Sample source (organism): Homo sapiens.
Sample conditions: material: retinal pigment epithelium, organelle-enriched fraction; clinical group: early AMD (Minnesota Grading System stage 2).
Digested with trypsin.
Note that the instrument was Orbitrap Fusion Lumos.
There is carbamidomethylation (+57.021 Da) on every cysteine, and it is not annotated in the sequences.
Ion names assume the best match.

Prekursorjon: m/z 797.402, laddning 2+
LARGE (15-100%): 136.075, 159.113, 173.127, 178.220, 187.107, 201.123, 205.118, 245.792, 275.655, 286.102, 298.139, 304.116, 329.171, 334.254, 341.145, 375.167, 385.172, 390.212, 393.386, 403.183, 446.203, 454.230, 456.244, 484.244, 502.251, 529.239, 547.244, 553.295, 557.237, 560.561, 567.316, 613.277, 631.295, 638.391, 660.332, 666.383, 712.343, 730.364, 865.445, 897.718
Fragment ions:
mz,ion
205.12,y2+
187.11,b2+
403.18,b4+
502.25,b5+
730.36,b7+
385.17,b4-H2O+
484.24,b5-H2O+
712.34,b7-H2O+
159.11,a2+
286.10,int SDT-H2O
304.12,int SDT
375.17,int PYN
446.20,int PYNA
660.33,int PYNATL
136.08,Y immonium
Possible identities:
- VSDTVVEPYNATLSV (fairly confident, 90%)
Modified residues: none
Molecular formula: C70H112N16O26
Calculated monoisotopic mass: 1592.7934 Da
Share of listed intensity explained: 43%
Backbone bonds with an ion: 5 of 14
Neutral mass: 1592.789 Da
Specificity: one end was not made by the enzyme
Residues the ladder does not order: V1-S2, D3-T4, V6-E7, P8-L13, S14-V15